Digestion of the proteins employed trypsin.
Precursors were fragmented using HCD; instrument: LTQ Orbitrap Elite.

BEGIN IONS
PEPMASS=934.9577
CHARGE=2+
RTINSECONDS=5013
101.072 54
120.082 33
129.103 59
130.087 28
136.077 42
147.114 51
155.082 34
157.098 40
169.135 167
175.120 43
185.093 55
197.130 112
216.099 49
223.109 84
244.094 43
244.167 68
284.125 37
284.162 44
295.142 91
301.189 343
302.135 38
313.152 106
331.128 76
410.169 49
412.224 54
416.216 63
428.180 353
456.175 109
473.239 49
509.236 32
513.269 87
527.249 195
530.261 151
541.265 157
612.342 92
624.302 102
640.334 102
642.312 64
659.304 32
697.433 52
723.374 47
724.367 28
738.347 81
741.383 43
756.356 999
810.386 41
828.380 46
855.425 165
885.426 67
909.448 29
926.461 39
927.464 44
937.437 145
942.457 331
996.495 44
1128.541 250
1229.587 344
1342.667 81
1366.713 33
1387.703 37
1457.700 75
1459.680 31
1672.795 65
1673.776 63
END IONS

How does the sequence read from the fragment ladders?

Precursor m/z 934.9577 at 2+ works out to 1867.901 Da neutral mass.

Reading from the C-terminal end, the y series starts at water plus a proton (19.018):
y1 147.114: +128.096 = K
y2 244.167: +97.053 = P
y3 301.189: +57.022 = G
y4 416.216: +115.027 = D
y5 473.239: +57.023 = G
y6 530.261: +57.022 = G
y7 659.304: +129.043 = E
y8 756.356: +97.052 = P
y9 855.425: +99.069 = V
y10 942.457: +87.032 = S
y11 1128.541: +186.084 = W
y12 1229.587: +101.046 = T
y13 1342.667: +113.080 = L/I
y14 1457.700: +115.033 = D
y16 1672.795: +215.095 = a gap, perhaps N + T, or Q + S
Gap from the last y ion to MH+: 196.11 = a gap, perhaps P + V

b ladder as read from the N-terminus, with a proton (1.007) as the base:
b2 197.130: +196.123 = a gap, perhaps P + V
b3 284.162: +87.032 = S
b4 412.224: +128.062 = Q
b5 527.249: +115.025 = D
b6 640.334: +113.085 = L/I
b7 741.383: +101.049 = T
b8 927.464: +186.081 = W

Putting the steps together: [gap 196.123]SQDLTWSVPEGGDGPK. This is not a full sequence. Each L may be isoleucine.

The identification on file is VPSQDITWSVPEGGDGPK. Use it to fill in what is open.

VP weighs 196.121, for the gap of 196.123.
The whole peptide comes to 1867.895 Da, against 1867.901 measured.

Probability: 0.99
Peak annotations: 101.072: Q immonium | 129.103: y1-18 | 130.087: y1-17 | 147.114: y1 | 155.082: int(GP) | 157.098: int(PS-28) | 169.135: a2 | 185.093: int(PS) | 197.130: b2 | 216.099: int(SQ) | 244.094: int(QD) | 244.167: y2 | 284.125: int(PEG) | 284.162: b3 | 295.142: int(PSQ-18) | 301.189: y3 | 313.152: int(PSQ) | 331.128: int(SQD) | 412.224: b4 | 416.216: y4 | 428.180: int(PSQD) | 456.175: int(PEGGD) | 473.239: y5 | 509.236: b5-18 | 527.249: b5 | 530.261: y6 | 541.265: int(PSQDI) | 612.342: a6 | 640.334: b6 | 642.312: int(PSQDIT) | 659.304: y7 | 723.374: b7-18 | 738.347: y8-18 | 741.383: b7 | 756.356: y8 | 828.380: y16-17^2 | 855.425: y9 | 885.426: y17^2 | 909.448: b8-18 | 927.464: b8 | 942.457: y10 | 1128.541: y11 | 1229.587: y12 | 1342.667: y13 | 1457.700: y14 | 1672.795: y16